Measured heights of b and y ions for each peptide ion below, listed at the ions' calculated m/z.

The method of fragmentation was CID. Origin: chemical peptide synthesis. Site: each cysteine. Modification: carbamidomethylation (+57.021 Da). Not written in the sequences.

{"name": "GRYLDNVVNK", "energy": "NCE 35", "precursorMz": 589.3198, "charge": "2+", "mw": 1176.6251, "mz_values": [214.130, 261.156, 287.171, 303.156, 360.177, 360.224, 377.193, 401.227, 409.711, 459.246, 459.293, 482.759, 490.277, 516.267, 560.809, 573.336, 605.304, 688.362, 719.347, 801.446, 818.416, 917.484, 964.510, 1031.527], "intensity_values": [56, 381, 1, 1, 201, 201, 18, 91, 56, 48, 48, 6, 66, 10, 33, 582, 827, 72, 173, 48, 610, 999, 70, 273], "annotation": ["b2", "y2", "y5^2", "b5^2", "b6^2", "y3", "b3", "y7^2", "b7^2", "b8^2", "y4", "y8^2", "b4", "b9^2", "y9^2", "y5", "b5", "y6", "b6", "y7", "b7", "b8", "y8", "b9"]}

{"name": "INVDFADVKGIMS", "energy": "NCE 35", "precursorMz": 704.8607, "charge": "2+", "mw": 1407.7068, "mz_values": [228.134, 237.090, 327.203, 350.174, 375.197, 407.196, 410.715, 442.230, 484.250, 530.277, 535.291, 586.819, 589.298, 591.297, 634.359, 648.319, 652.339, 660.335, 749.386, 775.362, 820.423, 874.430, 967.492, 1002.525, 1059.547, 1082.519, 1172.631, 1181.587, 1295.630, 1303.672], "intensity_values": [153, 197, 109, 8, 11, 26, 1, 147, 7, 50, 351, 199, 232, 67, 225, 230, 531, 220, 372, 200, 567, 368, 414, 81, 91, 571, 999, 366, 29, 24], "annotation": ["b2", "y2", "b3", "y3", "y7^2", "y4", "y8^2", "b4", "y9^2", "b10^2", "y5", "b11^2", "b5", "y11^2", "y6", "y12^2", "b12^2", "b6", "y7", "b7", "y8", "b8", "y9", "b9", "b10", "y10", "b11", "y11", "y12", "b12"]}

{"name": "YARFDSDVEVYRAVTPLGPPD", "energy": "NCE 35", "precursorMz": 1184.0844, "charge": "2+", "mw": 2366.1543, "mz_values": [328.150, 385.172, 391.209, 498.256, 538.277, 593.317, 595.309, 653.304, 673.307, 696.356, 707.372, 740.336, 751.357, 795.425, 814.420, 836.410, 855.363, 886.934, 915.449, 935.460, 954.432, 1022.563, 1069.039, 1083.474, 1102.553, 1117.566, 1185.626], "intensity_values": [1, 31, 67, 6, 20, 8, 157, 716, 17, 85, 7, 27, 60, 10, 11, 37, 999, 49, 21, 16, 99, 115, 24, 255, 48, 188, 2], "annotation": ["y3", "y4", "b3", "y5", "b4", "y11^2", "y6", "b5", "b11^2", "y7", "y13^2", "b6", "b12^2", "y8", "y15^2", "b14^2", "b7", "b15^2", "y17^2", "b16^2", "b8", "y10", "b19^2", "b9", "y20^2", "b20^2", "y11"]}

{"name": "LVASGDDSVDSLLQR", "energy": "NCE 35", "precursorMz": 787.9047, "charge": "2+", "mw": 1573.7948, "mz_values": [284.197, 303.178, 371.229, 416.262, 428.250, 516.770, 529.346, 543.277, 574.283, 602.794, 616.378, 646.310, 658.304, 681.828, 731.363, 731.405, 745.336, 830.473, 844.405, 917.505, 959.432, 1032.532, 1046.464, 1147.559, 1159.548, 1204.580, 1272.632, 1291.612, 1362.650, 1400.690], "intensity_values": [43, 95, 28, 248, 24, 3, 106, 61, 5, 23, 247, 175, 93, 999, 529, 529, 69, 175, 92, 227, 129, 182, 36, 143, 94, 263, 77, 281, 235, 58], "annotation": ["b3", "y2", "b4", "y3", "b5", "y9^2", "y4", "b6", "y10^2", "y11^2", "y5", "y12^2", "b7", "y13^2", "y14^2", "y6", "b8", "y7", "b9", "y8", "b10", "y9", "b11", "y10", "b12", "y11", "b13", "y12", "y13", "b14"]}

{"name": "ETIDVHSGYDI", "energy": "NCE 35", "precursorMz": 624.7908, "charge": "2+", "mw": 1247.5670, "mz_values": [231.098, 247.129, 344.182, 348.172, 391.688, 410.192, 420.198, 453.204, 459.209, 467.214, 501.730, 509.746, 554.246, 558.277, 559.243, 691.305, 695.336, 782.368, 790.373, 839.389, 905.400, 1002.453, 1018.484, 1117.480, 1119.532], "intensity_values": [32, 325, 28, 2, 20, 60, 13, 6, 44, 51, 46, 133, 156, 160, 999, 597, 39, 20, 180, 29, 450, 162, 187, 120, 12], "annotation": ["b2", "y2", "b3", "b6^2", "b7^2", "y3", "b8^2", "y8^2", "b4", "y4", "b9^2", "y9^2", "y5", "b5", "b10^2", "y6", "b6", "b7", "y7", "b8", "y8", "b9", "y9", "b10", "y10"]}

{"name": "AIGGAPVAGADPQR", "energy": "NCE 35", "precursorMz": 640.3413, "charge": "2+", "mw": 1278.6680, "mz_values": [185.128, 242.150, 299.171, 303.178, 370.208, 400.230, 407.214, 455.741, 467.261, 491.259, 515.257, 519.770, 548.281, 566.330, 586.294, 604.823, 643.316, 694.388, 714.353, 765.425, 813.421, 880.452, 910.474, 977.505, 981.511, 1038.533, 1095.554, 1105.564, 1208.638], "intensity_values": [4, 4, 11, 2, 173, 270, 1, 230, 10, 30, 85, 11, 224, 92, 34, 17, 24, 18, 207, 57, 25, 143, 999, 1, 26, 16, 86, 12, 1], "annotation": ["b2", "b3", "b4", "y2", "b5", "y3", "y8^2", "y9^2", "b6", "y10^2", "y4", "y11^2", "y12^2", "b7", "y5", "y13^2", "y6", "b9", "y7", "b10", "y8", "b11", "y9", "b12", "y10", "y11", "y12", "b13", "y13"]}

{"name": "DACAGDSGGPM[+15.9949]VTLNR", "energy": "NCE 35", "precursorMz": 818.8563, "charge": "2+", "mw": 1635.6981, "mz_values": [289.162, 347.102, 402.246, 418.139, 452.239, 475.161, 503.294, 524.266, 581.780, 590.188, 602.362, 610.290, 645.809, 677.220, 725.824, 734.241, 749.397, 761.343, 791.262, 846.450, 888.315, 903.472, 960.493, 1035.351, 1047.525, 1134.419, 1162.552, 1219.574, 1235.467, 1290.611, 1348.551, 1450.641, 1462.594], "intensity_values": [127, 133, 213, 77, 4, 61, 999, 1, 1, 142, 153, 21, 88, 233, 605, 184, 11, 51, 243, 420, 3, 447, 570, 95, 505, 709, 180, 450, 185, 272, 189, 3, 115], "annotation": ["y2", "b3", "y3", "b4", "y8^2", "b5", "y4", "y10^2", "y11^2", "b6", "y5", "y12^2", "y13^2", "b7", "y14^2", "b8", "y6", "y15^2", "b9", "y7", "b10", "y8", "y9", "b11", "y10", "b12", "y11", "y12", "b13", "y13", "b14", "y14", "b15"]}

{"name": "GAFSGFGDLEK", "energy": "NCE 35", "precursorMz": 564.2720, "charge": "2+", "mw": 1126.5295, "mz_values": [276.134, 276.155, 363.166, 389.239, 420.188, 426.709, 500.243, 504.266, 535.761, 567.256, 624.278, 708.356, 739.305, 765.378, 852.389, 852.410, 981.431, 999.478], "intensity_values": [126, 126, 185, 115, 107, 7, 999, 61, 12, 1, 30, 285, 33, 592, 522, 522, 101, 81], "annotation": ["b3", "y2", "b4", "y3", "b5", "y8^2", "y9^2", "y4", "y10^2", "b6", "b7", "y6", "b8", "y7", "b9", "y8", "b10", "y9"]}

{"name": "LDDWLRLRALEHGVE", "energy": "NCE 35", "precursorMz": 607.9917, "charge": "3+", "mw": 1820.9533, "mz_values": [221.108, 229.118, 247.129, 304.150, 342.172, 344.145, 400.208, 441.209, 512.283, 530.225, 534.801, 570.252, 570.320, 590.333, 643.309, 683.336, 691.383, 739.915, 754.373, 759.912, 788.423, 797.428, 799.410, 837.957, 854.942, 910.474, 912.494, 1023.558, 1068.595, 1139.632, 1381.759], "intensity_values": [14, 141, 63, 28, 33, 41, 9, 67, 63, 64, 243, 140, 140, 532, 285, 48, 230, 165, 79, 466, 999, 97, 28, 465, 82, 18, 36, 11, 135, 4, 2], "annotation": ["y4^2", "b2", "y2", "y3", "y6^2", "b3", "b6^2", "y4", "y9^2", "b4", "b8^2", "y5", "b9^2", "y10^2", "b5", "y6", "b11^2", "y12^2", "y7", "b12^2", "b13^2", "y13^2", "b6", "b14^2", "y14^2", "y8", "b7", "y9", "b8", "b9", "b11"]}